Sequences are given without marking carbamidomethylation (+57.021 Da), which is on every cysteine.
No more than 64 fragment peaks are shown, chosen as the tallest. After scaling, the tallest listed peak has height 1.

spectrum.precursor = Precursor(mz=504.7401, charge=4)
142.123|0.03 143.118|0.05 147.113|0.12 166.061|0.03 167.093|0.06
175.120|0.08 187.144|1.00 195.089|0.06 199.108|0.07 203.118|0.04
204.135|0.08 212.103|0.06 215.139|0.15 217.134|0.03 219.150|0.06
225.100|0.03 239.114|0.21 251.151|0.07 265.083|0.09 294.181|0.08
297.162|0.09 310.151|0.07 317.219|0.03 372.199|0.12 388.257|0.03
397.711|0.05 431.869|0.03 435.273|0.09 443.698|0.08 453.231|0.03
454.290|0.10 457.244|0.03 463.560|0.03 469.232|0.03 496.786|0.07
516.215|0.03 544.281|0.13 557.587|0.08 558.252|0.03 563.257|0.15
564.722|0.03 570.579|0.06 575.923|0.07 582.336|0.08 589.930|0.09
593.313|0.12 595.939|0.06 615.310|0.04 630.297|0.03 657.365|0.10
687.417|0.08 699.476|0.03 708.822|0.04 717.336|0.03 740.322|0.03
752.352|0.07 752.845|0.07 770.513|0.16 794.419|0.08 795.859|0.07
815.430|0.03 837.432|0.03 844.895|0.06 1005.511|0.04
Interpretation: TINPSSHCNPNHLSYFK - high
Modified residues: only the fixed ones; Elemental formula: C88H130N26O27S; Calculated monoisotopic mass: 2014.9319 Da; Error: -0.3 ppm; Intensity explained: 44%; Source protein: E3 ubiquitin-protein ligase HUWE1 (HUWE1, Q7Z6Z7); Residues: 4092-4108; Protein's organism: Homo sapiens; Measured neutral mass: 2014.931 Da; Residues the ladder does not order: T1-I2, H7-N9, P10-N11
Assignments:
147.113 y1
294.181 y2
457.244 y3
544.281 y4
657.365 y5
794.419 y6
397.711 y6^2+
1005.511 y8
708.822 y11^2+
752.352 y12^2+
795.859 y13^2+
563.257 y14^3+
215.139 b2
187.144 a2
212.103 internal-NP
225.100 internal-SH
251.151 internal-HL

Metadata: Source species: Homo sapiens. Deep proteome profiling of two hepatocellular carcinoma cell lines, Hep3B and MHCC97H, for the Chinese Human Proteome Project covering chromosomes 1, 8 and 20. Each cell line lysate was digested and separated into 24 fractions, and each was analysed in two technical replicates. Experimental condition: run type: fraction series; strain: MHCC97H; material: cells; health: hepatocellular carcinoma; method: Q Exactive, data-dependent LC-MS/MS; fraction: fraction 8. MS/MS fragmentation: HCD.